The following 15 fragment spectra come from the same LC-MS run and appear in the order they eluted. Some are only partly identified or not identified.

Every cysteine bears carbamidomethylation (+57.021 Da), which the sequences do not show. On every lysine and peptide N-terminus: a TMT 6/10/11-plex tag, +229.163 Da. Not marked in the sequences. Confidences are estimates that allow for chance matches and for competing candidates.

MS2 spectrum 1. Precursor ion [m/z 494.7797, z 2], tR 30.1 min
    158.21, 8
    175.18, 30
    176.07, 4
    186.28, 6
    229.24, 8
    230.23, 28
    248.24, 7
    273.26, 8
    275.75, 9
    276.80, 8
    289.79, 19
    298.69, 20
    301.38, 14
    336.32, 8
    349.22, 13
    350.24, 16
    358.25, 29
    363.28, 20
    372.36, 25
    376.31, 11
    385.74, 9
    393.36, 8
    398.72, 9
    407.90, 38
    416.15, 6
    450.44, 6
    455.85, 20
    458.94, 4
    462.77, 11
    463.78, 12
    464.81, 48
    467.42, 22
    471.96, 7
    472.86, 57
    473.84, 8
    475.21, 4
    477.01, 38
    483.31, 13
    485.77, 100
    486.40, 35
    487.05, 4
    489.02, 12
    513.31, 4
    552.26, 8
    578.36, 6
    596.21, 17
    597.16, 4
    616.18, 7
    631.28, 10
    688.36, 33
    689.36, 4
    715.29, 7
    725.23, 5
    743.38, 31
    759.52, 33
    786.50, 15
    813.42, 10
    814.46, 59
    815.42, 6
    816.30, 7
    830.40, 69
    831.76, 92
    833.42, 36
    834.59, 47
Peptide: AGHTFAR
Reliability: 0.50
Ion assignments: 485.77 is precursor-H2O++ | 814.46 is b6 | 407.90 is b6++ | 688.36 is y6 | 743.38 is b5 | 175.18 is y1 | 358.25 is b2 | 372.36 is b5++ | 467.42 is a3 | 298.69 is b4++ | 596.21 is b4 | 786.50 is a6 | 631.28 is y5 | 273.26 is a1 | 393.36 is y3 | 815.42 is b6 isotope | 578.36 is b4-H2O | 689.36 is y6 isotope | 597.16 is b4 isotope

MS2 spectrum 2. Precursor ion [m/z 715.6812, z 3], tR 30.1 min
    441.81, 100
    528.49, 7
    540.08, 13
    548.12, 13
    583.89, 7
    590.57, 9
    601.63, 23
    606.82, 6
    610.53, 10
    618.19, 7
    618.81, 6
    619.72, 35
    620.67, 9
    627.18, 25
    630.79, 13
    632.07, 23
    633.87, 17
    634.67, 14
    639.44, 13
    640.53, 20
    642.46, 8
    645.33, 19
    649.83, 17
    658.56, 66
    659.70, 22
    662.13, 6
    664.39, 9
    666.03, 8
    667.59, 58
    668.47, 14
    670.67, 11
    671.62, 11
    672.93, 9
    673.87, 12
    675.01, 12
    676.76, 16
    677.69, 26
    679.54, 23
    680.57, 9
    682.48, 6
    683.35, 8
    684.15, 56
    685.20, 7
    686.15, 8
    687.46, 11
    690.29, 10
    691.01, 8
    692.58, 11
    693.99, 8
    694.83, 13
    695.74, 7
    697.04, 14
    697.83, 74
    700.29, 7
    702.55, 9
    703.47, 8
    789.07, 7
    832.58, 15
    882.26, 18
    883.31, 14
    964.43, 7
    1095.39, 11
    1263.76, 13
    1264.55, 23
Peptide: HDREDPAPDHQASEVGR
Reliability: 0.40
Ion assignments: 441.81 is b5++ | 882.26 is b5 | 832.58 is y15++ | 548.12 is y10++ | 1263.76 is y12 | 1095.39 is y10 | 690.29 is y13++ | 700.29 is b10++ | 618.19 is y6 | 583.89 is y11++

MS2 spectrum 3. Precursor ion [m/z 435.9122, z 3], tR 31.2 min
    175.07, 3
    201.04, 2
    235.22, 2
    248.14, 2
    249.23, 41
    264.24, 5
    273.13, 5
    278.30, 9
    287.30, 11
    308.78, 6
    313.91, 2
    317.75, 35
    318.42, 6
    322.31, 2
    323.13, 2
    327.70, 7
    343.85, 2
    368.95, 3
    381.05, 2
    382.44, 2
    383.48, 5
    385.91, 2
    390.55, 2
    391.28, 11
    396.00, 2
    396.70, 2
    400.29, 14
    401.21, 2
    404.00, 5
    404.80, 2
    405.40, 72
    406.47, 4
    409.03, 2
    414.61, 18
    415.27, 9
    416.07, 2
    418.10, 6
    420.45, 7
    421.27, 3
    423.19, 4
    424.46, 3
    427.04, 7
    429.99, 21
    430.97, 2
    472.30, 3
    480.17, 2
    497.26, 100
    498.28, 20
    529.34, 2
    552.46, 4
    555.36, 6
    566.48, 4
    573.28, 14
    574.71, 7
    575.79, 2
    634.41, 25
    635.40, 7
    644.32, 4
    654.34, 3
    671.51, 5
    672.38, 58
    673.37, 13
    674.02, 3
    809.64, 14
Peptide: QNTVHPPQR
Reliability: 0.95
Ion assignments: 497.26 is y4 | 405.40 is b5++ | 672.38 is b4 | 249.23 is y4++ | 317.75 is y5++ | 634.41 is y5 | 429.99 is precursor-H2O+++ | 498.28 is y4 isotope | 400.29 is y3 | 573.28 is b3 | 673.37 is b4 isotope | 287.30 is b3++ | 635.40 is y5 isotope | 555.36 is b3-H2O | 566.48 is b8++ | 175.07 is y1 | 472.30 is b2 | 401.21 is y3 isotope

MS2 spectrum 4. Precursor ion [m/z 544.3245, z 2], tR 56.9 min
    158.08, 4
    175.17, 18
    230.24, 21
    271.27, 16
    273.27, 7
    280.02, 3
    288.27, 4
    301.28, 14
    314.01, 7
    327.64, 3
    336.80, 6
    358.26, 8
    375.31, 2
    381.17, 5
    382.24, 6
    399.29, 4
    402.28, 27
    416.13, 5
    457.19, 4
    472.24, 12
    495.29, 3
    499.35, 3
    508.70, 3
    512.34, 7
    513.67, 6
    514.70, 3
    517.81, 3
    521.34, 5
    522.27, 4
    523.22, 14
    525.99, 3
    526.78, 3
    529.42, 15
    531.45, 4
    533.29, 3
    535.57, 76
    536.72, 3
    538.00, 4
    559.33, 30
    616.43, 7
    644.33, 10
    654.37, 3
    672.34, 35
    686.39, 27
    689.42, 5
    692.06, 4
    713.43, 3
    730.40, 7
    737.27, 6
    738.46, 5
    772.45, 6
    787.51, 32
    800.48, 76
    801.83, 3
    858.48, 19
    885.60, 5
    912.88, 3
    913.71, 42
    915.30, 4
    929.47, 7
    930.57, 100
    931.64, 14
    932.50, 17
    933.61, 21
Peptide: ADIRDIR
Reliability: 0.45
Ion assignments: 800.48 is b5 | 535.57 is precursor-H2O++ | 913.71 is b6 | 672.34 is y5 | 787.51 is y6 | 559.33 is y4 | 175.17 is y1 | 271.27 is y2-NH3 or y4-H2O++ | 529.42 is b3 | 301.28 is b1 | 273.27 is a1 | 336.80 is y5++ | 885.60 is a6 | 288.27 is y2 | 654.37 is y5-H2O

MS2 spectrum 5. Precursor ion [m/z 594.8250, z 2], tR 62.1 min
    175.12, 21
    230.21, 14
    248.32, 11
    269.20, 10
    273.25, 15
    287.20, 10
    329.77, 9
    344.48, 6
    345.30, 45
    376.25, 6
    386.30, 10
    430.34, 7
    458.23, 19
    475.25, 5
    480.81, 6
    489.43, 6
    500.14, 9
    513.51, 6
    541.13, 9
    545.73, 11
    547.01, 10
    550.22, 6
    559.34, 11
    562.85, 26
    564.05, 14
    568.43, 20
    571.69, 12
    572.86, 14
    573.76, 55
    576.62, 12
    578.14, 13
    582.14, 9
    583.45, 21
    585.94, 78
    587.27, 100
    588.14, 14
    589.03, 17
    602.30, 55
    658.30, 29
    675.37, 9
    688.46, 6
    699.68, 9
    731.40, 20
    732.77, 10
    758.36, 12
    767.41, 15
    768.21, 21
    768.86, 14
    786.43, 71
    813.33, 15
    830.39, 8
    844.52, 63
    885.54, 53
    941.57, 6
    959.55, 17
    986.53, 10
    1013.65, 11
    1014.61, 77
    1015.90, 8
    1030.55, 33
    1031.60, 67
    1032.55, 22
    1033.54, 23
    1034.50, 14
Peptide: DLEAQVER
Reliability: 0.98
Ion assignments: 587.27 is b3 | 585.94 is precursor-H2O++ | 1014.61 is b7 | 786.43 is b5 | 844.52 is y7 | 602.30 is y5 | 885.54 is b6 | 345.30 is b1 | 658.30 is b4 | 175.12 is y1 | 731.40 is y6 | 458.23 is b2 | 588.14 is b3 isotope | 559.34 is a3 | 386.30 is y3-NH3 | 287.20 is y2-NH3 | 430.34 is a2

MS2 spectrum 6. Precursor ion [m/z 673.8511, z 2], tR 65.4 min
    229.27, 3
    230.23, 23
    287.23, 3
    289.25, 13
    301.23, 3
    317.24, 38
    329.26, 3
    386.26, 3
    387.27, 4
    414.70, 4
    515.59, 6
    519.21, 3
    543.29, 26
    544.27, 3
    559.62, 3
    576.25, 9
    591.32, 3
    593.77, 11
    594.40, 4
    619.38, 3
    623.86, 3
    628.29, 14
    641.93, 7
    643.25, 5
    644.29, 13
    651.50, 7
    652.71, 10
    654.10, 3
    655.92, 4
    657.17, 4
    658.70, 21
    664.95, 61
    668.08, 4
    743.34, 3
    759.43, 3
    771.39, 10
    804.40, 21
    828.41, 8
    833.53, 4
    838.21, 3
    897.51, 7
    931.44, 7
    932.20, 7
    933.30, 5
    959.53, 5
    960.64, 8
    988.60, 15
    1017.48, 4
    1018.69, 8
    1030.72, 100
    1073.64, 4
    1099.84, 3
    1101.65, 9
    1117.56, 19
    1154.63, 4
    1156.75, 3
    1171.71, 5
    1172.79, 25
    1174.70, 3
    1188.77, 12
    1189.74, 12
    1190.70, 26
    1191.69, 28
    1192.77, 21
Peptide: SPEEVGCIAR
Reliability: 0.90
Ion assignments: 1030.72 is y9 | 664.95 is precursor-H2O++ | 317.24 is b1 | 543.29 is b3 | 804.40 is y7 | 988.60 is b7 | 644.29 is a4 | 289.25 is a1 | 771.39 is b5 | 576.25 is y5 | 1101.65 is b8 | 828.41 is b6 | 1154.63 is b9-H2O | 519.21 is y4 | 544.27 is b3 isotope | 386.26 is a2

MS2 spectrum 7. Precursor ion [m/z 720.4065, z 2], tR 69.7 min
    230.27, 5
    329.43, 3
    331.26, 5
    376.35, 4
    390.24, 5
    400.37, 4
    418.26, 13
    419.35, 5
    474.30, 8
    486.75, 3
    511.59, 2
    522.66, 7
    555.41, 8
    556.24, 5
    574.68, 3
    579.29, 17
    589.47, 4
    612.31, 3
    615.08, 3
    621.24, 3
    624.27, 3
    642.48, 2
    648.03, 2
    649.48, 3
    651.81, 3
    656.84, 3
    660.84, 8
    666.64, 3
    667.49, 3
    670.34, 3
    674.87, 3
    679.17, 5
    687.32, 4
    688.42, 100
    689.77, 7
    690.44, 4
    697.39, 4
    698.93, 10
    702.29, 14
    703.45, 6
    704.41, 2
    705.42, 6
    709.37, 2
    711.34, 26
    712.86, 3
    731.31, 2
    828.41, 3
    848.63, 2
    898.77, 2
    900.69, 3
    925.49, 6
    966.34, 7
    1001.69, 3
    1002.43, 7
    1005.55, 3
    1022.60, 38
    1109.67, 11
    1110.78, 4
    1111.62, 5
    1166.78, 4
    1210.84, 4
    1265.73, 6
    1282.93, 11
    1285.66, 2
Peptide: TSPPPGAESIVR
Reliability: 0.99
Ion assignments: 1022.60 is y10 | 711.34 is precursor-H2O++ | 418.26 is b2 | 1109.67 is y11 | 555.41 is y11++ | 474.30 is y4 | 925.49 is y9 | 1265.73 is b11 | 390.24 is a2 | 419.35 is b2 isotope | 331.26 is b1 | 1110.78 is y11 isotope | 400.37 is b2-H2O | 1166.78 is b10 | 828.41 is y8 | 612.31 is b4 | 1005.55 is y10-NH3 | 709.37 is b5

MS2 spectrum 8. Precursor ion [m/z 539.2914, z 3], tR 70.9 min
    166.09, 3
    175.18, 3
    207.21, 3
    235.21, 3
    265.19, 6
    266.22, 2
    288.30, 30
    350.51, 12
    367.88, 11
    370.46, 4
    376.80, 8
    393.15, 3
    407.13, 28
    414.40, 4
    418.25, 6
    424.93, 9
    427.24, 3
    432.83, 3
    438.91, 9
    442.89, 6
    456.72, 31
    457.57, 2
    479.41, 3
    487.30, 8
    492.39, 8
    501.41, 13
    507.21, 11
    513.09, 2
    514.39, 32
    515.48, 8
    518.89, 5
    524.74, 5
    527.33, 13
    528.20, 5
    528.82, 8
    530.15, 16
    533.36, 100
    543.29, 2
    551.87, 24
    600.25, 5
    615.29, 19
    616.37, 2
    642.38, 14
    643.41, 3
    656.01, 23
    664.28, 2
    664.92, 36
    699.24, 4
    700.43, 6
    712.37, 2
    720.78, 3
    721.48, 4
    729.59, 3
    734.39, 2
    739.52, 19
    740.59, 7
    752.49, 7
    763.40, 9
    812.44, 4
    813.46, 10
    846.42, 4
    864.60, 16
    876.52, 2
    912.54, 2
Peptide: LAEGYTHTPELR
Reliability: 0.95
Ion assignments: 533.36 is precursor-H2O+++ | 664.92 is b10++ | 514.39 is y4 | 288.30 is y2 | 551.87 is b8++ | 656.01 is b10-H2O++ | 615.29 is y5 | 864.60 is b6 | 501.41 is b7++ | 367.88 is y6-H2O++ | 763.40 is b5 | 376.80 is y6++ | 752.49 is y6 | 721.48 is b11++ | 414.40 is b2 | 175.18 is y1 | 432.83 is b6++ | 616.37 is y5 isotope

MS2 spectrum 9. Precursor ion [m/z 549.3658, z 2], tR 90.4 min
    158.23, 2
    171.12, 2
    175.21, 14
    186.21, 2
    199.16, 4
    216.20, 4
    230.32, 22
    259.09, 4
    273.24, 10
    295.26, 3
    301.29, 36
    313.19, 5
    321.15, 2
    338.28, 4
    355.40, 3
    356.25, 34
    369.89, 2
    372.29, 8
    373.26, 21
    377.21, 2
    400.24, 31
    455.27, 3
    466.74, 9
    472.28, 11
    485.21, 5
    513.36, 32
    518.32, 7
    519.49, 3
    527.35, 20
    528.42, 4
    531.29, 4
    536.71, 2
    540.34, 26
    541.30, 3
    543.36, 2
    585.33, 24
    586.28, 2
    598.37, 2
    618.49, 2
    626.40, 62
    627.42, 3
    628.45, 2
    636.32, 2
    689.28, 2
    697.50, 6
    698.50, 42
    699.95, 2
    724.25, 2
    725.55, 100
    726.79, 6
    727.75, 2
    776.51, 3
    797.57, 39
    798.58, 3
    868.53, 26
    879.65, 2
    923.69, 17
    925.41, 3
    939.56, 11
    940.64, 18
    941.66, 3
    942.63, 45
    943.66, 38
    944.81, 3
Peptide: AVILVPTR
Reliability: 0.95
Ion assignments: 725.55 is b5 | 626.40 is b4 | 698.50 is y6 | 797.57 is y7 | 301.29 is b1 | 356.25 is y3-NH3 | 513.36 is b3 | 400.24 is b2 | 540.34 is precursor-H2O++ | 585.33 is y5 | 373.26 is y3 | 923.69 is b7 | 175.21 is y1 | 472.28 is y4 | 273.24 is a1 | 372.29 is a2 | 259.09 is y2-NH3 | 455.27 is y4-NH3 | 627.42 is b4 isotope | 798.58 is y7 isotope | 586.28 is y5 isotope

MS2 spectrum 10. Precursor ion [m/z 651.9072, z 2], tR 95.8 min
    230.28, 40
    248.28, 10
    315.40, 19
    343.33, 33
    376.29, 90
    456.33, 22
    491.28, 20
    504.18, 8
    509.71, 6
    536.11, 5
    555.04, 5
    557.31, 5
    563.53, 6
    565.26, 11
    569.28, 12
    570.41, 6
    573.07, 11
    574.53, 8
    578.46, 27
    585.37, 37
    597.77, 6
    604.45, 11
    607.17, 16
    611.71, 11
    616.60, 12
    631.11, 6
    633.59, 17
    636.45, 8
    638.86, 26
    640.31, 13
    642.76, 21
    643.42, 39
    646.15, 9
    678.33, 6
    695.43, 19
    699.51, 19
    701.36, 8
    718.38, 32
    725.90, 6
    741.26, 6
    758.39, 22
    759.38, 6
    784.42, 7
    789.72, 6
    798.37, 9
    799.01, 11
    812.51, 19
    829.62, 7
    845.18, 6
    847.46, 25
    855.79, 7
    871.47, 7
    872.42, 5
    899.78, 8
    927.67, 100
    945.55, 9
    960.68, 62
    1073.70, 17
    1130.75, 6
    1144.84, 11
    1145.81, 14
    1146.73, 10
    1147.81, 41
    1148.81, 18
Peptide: ILENIDK
Reliability: 0.95
Ion assignments: 927.67 is b6 | 376.29 is y1 | 960.68 is y6 | 585.37 is b3 | 343.33 is b1 | 718.38 is y4 | 847.46 is y5 | 456.33 is b2 | 642.76 is precursor-H2O++ | 491.28 is y2 | 812.51 is b5 | 315.40 is a1 | 699.51 is b4 | 604.45 is y3 | 701.36 is y4-NH3 | 784.42 is a5 | 557.31 is a3

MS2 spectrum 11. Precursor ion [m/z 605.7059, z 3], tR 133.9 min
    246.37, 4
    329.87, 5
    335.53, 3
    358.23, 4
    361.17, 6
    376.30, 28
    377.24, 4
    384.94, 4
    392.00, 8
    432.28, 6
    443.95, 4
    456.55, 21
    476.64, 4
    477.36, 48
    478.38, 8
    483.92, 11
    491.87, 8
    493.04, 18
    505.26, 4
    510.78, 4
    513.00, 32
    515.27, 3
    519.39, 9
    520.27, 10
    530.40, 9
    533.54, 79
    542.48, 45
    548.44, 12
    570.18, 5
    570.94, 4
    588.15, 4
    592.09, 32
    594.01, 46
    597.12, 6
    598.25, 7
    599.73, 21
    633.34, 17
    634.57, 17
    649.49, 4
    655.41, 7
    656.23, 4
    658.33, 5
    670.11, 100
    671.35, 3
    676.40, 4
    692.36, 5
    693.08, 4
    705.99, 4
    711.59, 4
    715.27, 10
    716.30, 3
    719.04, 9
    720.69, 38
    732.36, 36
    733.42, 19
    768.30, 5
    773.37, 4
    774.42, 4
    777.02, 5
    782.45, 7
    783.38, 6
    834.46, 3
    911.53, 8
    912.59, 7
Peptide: AALLALELDQATK
Reliability: 0.90
Ion assignments: 670.11 is b11++ | 477.36 is y2 | 720.69 is b12++ | 513.00 is b8++ | 376.30 is y1 | 599.73 is precursor-H2O+++ | 456.55 is b7++ | 548.44 is y3 | 530.40 is y3-H2O | 911.53 is b7 | 478.38 is y2 isotope | 782.45 is b6 | 377.24 is y1 isotope | 676.40 is y4

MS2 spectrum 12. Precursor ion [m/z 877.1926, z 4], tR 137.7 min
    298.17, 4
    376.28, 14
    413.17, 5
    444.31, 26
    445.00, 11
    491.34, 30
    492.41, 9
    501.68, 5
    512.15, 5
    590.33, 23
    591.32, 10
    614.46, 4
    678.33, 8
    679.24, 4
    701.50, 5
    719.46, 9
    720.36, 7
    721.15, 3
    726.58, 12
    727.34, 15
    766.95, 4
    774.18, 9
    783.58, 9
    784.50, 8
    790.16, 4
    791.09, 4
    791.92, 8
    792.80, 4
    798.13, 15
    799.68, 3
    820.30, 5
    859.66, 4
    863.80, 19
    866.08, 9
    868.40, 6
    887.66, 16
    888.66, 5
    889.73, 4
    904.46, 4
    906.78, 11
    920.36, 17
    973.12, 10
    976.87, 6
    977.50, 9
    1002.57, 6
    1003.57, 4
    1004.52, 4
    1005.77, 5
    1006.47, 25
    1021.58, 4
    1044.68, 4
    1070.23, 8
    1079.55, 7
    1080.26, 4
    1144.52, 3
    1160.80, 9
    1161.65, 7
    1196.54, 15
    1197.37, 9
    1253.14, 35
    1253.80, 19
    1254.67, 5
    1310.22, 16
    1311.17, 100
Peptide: YEGVLVDVNPLAACHCEYALDPAEVDK
Reliability: 0.99
Ion assignments: 491.34 is y2 | 444.31 is y6++ | 590.33 is y3 | 887.66 is y6 | 1310.22 is b21++ | 1196.54 is b19++ | 376.28 is y1 | 591.32 is y3 isotope | 492.41 is y2 isotope | 866.08 is b14++ | 719.46 is y4 | 1160.80 is b18++ | 678.33 is b4 | 1002.57 is y7 | 701.50 is y4-H2O | 679.24 is b4 isotope | 1003.57 is y7 isotope | 1144.52 is y18++

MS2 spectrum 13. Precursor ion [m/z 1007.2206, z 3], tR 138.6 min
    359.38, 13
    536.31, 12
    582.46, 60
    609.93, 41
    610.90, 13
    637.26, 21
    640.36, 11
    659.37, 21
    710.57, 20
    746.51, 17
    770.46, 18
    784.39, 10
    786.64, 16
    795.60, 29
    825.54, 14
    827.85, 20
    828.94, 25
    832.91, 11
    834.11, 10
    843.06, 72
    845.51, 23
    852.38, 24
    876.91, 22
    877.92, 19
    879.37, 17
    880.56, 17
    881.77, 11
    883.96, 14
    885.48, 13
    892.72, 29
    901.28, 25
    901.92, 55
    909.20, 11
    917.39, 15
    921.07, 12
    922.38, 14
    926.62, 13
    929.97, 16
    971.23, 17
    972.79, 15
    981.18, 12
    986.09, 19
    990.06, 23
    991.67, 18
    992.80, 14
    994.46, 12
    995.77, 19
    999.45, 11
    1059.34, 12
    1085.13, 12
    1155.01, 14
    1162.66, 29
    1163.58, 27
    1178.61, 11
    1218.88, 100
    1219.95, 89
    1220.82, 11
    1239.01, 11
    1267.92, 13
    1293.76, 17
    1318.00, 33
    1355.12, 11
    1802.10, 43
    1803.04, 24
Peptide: MLNSAVSETPTQTLVPQLGLQPNPVR
Reliability: 0.90
Ion assignments: 1218.88 is y11 | 843.06 is b14-H2O++ | 582.46 is y5 | 901.92 is b15++ | 1802.10 is b15 | 609.93 is y11++ | 1318.00 is y12 | 1162.66 is b9 | 892.72 is b15-H2O++ | 795.60 is b13++ | 852.38 is b14++ | 1803.04 is b15 isotope | 845.51 is b6 | 710.57 is y6 | 971.23 is y18-H2O++ | 746.51 is b5 | 929.97 is y17++ | 786.64 is b13-H2O++

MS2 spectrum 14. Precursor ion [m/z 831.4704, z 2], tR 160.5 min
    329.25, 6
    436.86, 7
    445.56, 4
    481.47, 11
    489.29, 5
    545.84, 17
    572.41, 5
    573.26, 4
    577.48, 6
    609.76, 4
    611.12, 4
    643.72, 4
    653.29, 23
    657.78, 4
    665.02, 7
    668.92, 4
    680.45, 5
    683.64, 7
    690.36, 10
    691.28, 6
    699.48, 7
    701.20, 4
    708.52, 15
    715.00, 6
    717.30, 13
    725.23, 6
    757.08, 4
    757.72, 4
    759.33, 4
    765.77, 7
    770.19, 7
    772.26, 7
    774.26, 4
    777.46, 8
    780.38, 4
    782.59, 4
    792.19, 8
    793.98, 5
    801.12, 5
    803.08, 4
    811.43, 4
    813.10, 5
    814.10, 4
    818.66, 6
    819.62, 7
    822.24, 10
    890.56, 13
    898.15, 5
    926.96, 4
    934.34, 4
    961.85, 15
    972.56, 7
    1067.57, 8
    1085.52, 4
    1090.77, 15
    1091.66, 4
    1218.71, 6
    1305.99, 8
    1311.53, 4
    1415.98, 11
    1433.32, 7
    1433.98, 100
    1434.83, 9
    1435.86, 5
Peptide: unknown

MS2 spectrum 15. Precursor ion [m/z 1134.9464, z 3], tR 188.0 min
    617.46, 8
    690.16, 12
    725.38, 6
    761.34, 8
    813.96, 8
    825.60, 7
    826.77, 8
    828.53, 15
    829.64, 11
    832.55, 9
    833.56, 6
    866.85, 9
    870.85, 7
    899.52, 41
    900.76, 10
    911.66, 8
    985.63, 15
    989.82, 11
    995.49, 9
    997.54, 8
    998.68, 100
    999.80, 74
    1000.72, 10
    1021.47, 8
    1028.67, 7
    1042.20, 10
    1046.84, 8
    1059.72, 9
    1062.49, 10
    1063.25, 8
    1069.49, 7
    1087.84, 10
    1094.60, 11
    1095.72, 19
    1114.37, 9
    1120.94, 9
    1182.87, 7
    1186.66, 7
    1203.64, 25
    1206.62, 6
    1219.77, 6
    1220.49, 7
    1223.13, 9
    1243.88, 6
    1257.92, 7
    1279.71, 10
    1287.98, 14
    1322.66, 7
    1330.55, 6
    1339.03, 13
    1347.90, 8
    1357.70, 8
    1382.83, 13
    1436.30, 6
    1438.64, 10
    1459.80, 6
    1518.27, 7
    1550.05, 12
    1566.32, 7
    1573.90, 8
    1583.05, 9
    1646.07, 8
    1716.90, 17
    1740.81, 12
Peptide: SALDVLAVPSPSPSLGTSFQGTTGAAAGTLISSI
Reliability: 0.90
Ion assignments: 998.68 is b8 | 999.80 is b8 isotope | 899.52 is b7 | 1095.72 is b9 | 828.53 is b6 | 1279.71 is b11 | 832.55 is y9 | 1357.70 is b27++ | 761.34 is y8 | 911.66 is b17++ | 1646.07 is b15-H2O | 1182.87 is b10 | 1028.67 is b19++ | 1436.30 is b29++ | 1219.77 is y14 | 833.56 is y9 isotope

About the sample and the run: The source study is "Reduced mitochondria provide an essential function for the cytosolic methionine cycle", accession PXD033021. Organism of origin: Paratrimastix pyriformis. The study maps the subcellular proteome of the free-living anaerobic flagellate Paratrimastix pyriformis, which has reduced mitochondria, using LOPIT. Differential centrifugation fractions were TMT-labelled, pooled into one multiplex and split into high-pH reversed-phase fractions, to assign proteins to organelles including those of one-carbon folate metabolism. Recorded for this sample: material: cells; tmt channels: differential centrifugation subcellular fractions (LOPIT). Protease for the digest: trypsin. Which instrument and fragmentation? Orbitrap Fusion and CID. Fragment tolerance: 0.5 m/z.